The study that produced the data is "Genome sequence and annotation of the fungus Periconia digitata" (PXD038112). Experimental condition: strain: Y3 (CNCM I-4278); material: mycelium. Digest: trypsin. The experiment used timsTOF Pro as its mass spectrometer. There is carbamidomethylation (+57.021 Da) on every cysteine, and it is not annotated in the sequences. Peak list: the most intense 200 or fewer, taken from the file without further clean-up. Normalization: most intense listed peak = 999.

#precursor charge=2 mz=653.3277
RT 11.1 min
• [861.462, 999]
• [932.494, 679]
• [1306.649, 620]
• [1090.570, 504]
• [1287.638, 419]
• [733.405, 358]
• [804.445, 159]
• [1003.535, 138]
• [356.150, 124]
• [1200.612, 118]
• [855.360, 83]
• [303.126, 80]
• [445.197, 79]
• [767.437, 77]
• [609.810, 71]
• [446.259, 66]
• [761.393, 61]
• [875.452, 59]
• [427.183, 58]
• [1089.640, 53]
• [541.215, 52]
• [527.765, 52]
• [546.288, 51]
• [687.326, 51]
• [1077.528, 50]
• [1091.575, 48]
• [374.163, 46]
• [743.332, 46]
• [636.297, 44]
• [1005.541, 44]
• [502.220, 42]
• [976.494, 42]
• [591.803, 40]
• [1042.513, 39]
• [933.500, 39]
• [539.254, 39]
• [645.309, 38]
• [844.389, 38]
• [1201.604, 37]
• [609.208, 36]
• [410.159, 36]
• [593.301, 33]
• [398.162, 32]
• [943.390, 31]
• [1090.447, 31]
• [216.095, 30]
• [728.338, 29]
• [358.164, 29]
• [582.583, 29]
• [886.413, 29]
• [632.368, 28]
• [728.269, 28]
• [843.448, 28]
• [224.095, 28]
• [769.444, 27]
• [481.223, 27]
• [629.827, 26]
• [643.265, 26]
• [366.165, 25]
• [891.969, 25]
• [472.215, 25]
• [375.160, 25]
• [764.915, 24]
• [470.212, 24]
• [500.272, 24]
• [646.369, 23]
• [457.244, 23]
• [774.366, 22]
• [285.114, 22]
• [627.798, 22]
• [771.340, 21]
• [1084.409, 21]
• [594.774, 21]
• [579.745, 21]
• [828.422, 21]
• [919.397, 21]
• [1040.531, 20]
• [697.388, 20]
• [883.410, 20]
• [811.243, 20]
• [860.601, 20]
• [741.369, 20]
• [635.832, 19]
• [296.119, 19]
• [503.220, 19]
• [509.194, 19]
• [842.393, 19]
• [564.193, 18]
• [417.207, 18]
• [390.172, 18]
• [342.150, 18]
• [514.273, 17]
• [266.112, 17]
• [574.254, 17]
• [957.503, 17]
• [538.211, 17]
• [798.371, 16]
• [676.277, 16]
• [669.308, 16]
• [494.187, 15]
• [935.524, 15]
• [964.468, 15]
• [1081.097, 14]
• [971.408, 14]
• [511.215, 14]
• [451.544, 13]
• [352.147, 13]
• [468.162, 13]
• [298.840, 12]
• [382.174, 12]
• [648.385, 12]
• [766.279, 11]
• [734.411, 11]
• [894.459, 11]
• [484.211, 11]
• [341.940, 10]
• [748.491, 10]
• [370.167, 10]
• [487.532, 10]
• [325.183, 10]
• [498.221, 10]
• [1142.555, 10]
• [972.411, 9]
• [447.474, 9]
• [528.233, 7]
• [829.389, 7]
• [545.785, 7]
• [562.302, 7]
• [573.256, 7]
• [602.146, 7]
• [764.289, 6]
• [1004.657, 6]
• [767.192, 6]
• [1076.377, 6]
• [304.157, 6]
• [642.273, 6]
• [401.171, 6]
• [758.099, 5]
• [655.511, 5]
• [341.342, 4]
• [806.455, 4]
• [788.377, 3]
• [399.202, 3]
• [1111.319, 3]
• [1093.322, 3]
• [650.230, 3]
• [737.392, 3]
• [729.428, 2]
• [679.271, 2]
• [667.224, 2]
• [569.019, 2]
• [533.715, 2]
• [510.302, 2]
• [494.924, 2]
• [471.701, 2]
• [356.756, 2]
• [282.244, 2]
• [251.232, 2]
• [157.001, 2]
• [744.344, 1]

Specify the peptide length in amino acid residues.
14 residues in total.

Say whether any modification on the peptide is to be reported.
None to report.

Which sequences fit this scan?
SQSAAGASTVEAVK
Assignment confidence: secure
Runners-up: none

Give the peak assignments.
- 861.462: y9
- 932.494: y10
- 1090.570: y12
- 733.405: y7
- 804.445: y8
- 1003.535: y11
- 356.150: b4-H2O
- 1200.612: y13-H2O
- 303.126: b3
- 445.197: b5
- 609.810: y13 2+
- 446.259: y4
- 427.183: b5-H2O
- 1091.575: y12 isotope
- 374.163: b4
- 743.332: b9-H2O
- 502.220: b6
- 933.500: y10 isotope
- 216.095: b2
- 843.448: y9-H2O
- 643.265: b8-NH3
- 646.369: y6
- 285.114: b3-H2O
- 503.220: b6 isotope
- 842.393: b10-H2O
- 417.207: a5
- 734.411: y7 isotope
- 484.211: b6-H2O
- 545.785: y12 2+
- 573.256: b7
- 642.273: b8-H2O

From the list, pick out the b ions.
b2, b3, b4, b5, b6 and b7.

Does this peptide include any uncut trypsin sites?
No missed cleavages.

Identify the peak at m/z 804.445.
The peak at m/z 804.445 is the ion y8, which here means the last 8 residues (ASTVEAVK), charge 1+.